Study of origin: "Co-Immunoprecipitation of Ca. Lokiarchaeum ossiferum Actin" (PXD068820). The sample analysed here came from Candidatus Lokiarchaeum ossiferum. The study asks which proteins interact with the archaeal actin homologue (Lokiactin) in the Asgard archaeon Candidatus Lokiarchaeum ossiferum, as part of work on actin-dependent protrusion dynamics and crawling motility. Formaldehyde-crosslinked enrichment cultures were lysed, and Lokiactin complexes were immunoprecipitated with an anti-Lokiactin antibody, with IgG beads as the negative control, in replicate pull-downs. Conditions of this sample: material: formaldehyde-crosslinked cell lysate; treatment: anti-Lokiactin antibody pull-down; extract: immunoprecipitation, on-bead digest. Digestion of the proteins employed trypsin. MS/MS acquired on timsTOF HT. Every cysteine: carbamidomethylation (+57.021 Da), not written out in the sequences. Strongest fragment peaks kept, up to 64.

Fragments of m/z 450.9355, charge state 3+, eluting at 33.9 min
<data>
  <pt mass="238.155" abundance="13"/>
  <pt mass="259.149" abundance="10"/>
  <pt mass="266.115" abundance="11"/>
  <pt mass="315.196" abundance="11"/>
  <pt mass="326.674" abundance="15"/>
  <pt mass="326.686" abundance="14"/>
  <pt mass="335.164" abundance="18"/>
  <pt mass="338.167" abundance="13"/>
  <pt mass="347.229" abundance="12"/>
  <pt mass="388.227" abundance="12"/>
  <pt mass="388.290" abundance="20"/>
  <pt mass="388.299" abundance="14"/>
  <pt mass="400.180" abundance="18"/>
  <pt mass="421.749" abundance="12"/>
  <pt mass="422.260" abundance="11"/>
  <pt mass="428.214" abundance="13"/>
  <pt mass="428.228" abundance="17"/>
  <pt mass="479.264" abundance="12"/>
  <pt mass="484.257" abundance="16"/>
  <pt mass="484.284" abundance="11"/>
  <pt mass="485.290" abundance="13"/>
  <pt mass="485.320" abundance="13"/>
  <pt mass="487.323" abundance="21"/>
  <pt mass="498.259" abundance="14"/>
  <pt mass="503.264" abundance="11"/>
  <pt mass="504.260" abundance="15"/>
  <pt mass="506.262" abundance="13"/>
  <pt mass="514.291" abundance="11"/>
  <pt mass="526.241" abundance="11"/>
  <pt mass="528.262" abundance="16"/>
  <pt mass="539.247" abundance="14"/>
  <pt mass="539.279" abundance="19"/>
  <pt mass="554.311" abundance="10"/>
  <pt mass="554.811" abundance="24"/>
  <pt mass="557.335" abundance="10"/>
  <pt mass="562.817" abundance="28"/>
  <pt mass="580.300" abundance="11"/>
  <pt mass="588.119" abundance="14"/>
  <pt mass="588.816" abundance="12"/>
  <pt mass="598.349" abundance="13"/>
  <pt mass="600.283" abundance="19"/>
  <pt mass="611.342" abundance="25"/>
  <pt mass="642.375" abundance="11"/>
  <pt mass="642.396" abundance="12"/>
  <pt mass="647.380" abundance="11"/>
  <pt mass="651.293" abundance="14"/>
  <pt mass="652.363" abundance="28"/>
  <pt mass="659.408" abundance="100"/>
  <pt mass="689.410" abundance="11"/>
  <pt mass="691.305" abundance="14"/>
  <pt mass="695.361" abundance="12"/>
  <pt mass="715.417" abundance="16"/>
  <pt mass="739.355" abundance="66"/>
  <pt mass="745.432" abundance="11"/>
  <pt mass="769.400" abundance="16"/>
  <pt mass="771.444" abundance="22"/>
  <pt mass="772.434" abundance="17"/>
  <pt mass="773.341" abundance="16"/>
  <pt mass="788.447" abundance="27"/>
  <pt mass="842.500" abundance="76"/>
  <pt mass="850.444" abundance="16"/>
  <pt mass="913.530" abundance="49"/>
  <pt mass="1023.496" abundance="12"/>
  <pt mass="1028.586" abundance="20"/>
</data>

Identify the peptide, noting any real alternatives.
LLPNAPVEEIKK
Probability: 0.99
Not ruled out: -

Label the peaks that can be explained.
y3 388.290
y7++ 421.749
y9++ 514.291
y10-NH3++ 554.311
y10++ 562.817
y6 745.432
y7 842.500
y8 913.530